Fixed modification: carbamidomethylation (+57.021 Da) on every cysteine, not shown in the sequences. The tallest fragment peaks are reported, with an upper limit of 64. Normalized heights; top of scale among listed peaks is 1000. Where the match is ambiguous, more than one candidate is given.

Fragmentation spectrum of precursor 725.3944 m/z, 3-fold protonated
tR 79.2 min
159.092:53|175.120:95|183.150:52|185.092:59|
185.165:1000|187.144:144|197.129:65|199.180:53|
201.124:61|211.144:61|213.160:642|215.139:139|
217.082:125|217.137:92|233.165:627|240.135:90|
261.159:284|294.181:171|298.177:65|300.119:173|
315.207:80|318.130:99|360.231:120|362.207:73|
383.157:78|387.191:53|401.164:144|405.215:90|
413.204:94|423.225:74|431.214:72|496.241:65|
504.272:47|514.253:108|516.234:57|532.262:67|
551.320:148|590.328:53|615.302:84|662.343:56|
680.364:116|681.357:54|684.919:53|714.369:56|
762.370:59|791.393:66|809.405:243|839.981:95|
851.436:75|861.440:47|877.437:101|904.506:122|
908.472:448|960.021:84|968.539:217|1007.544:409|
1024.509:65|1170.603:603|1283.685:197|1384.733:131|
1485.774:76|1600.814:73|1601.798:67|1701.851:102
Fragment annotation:
| m/z | ion |
|---|---|
| 294.181 | y2 +FK |
| 423.225 | y3 +E |
| 551.320 | y4 +K |
| 680.364 | y5 +E |
| 809.405 | y6 +E |
| 908.472 | y7 +V |
| 1007.544 | y8 +V |
| 504.272 | y8^2+ |
| 1170.603 | y9 +Y |
| 1283.685 | y10 +L |
| 1384.733 | y11 +T |
| 1485.774 | y12 +T |
| 1600.814 | y13 +D |
| 1701.851 | y14 +T |
| 851.436 | y14^2+ |
| 213.160 | b2 +VL |
| 360.231 | b3 +F |
| 405.215 | y3-18 |
| 662.343 | y5-18 |
| 791.393 | y6-18 |
| 185.165 | a2 |
| 187.144 | int LT-28 |
| 197.129 | int LT-18 |
| 215.139 | int LT |
| 217.082 | int TD |
| 233.165 | int LF-28 |
| 261.159 | int LF |
| 300.119 | int TDT-18 |
| 318.130 | int TDT |
| 362.207 | int FLT |
| 431.214 | int LTDT |
| 516.234 | int EEKE |
Match: VLFLTDTTLYVVEEKEFK
Est. probability: 0.99
PTMs: none | Monoisotopic mass: 2173.1558 Da | Precursor error: +2.5 ppm | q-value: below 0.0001 | Protein match: Uncharacterized protein (DPMN_013757, A0A9D4S3Y4) | Position in protein: 571-588

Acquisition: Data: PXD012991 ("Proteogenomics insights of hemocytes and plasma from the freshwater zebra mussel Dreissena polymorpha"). The sample was prepared from Dreissena polymorpha. Digestion enzyme: trypsin. Instrument | Q Exactive.